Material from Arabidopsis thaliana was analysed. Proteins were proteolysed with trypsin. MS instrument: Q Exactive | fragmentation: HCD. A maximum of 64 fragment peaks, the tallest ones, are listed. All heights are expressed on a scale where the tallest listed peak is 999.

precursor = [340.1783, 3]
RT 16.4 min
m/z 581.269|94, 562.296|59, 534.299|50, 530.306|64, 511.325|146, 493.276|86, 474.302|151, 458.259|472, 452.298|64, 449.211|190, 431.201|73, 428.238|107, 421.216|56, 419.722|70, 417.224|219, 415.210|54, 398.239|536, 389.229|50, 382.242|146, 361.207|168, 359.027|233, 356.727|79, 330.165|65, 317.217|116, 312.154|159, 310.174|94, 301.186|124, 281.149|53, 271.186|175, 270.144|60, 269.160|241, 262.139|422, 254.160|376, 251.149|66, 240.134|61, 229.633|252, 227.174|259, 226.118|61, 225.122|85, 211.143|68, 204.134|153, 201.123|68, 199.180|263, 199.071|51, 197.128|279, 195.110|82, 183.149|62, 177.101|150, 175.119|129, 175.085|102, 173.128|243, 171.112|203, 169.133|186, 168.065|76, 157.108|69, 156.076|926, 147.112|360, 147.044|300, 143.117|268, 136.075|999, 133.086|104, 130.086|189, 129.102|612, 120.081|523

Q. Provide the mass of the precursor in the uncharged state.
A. 1017.513 Da, obtained as 3 × (m/z − 1.00728).

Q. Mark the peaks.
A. imm(Y) (136.08), y1 (156.08), y2-H2O (251.15), y2 (269.16), int SEL-H2O (312.15), int SEL (330.17), y3 (382.24), y7-NH3++ (419.72), b3 (421.22), y7++ (428.24), y4-H2O (493.28)

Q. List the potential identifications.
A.
* YKESELIH: 0.98